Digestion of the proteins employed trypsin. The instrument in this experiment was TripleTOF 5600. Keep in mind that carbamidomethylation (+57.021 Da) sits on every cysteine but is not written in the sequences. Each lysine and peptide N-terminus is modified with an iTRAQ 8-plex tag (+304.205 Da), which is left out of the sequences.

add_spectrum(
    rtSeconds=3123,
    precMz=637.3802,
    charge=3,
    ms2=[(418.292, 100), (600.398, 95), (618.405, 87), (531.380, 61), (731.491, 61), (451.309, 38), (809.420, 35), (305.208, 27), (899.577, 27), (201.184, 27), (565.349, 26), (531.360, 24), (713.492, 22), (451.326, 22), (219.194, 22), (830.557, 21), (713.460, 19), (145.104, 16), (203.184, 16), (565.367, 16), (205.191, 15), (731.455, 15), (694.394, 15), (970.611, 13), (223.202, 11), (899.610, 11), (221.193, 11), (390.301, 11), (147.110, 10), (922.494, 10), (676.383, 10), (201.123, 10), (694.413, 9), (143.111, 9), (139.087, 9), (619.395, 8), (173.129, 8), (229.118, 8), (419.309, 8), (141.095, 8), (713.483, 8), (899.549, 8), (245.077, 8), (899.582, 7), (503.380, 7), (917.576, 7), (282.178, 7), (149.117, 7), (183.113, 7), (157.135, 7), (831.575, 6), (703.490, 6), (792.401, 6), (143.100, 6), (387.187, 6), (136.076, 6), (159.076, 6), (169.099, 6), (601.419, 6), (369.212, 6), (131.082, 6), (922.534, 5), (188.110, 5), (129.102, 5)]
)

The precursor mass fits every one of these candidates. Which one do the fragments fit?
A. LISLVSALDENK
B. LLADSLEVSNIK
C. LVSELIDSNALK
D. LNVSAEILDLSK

(A)
Number of matched b and y ions: 9 for A, 4 for B, 2 for C and 2 for D.

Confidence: firm
Peak identities:
131.082: internal-SA-CO
159.076: internal-SA
173.129: internal-IS-CO
183.113: internal-IS-H2O
201.123: internal-IS
229.118: internal-LD
245.077: internal-DE
305.208: tag ion
387.187: internal-SALD
390.301: a1
418.292: b1
451.326: y1
503.380: a2
531.380: b2
565.367: y2
600.398: b3-H2O
618.405: b3
676.383: y3-H2O
694.413: y3
713.483: b4-H2O
731.491: b4
792.401: y4-NH3
809.420: y4
830.557: b5
899.582: b6-H2O
917.576: b6
922.494: y5
970.611: b7-H2O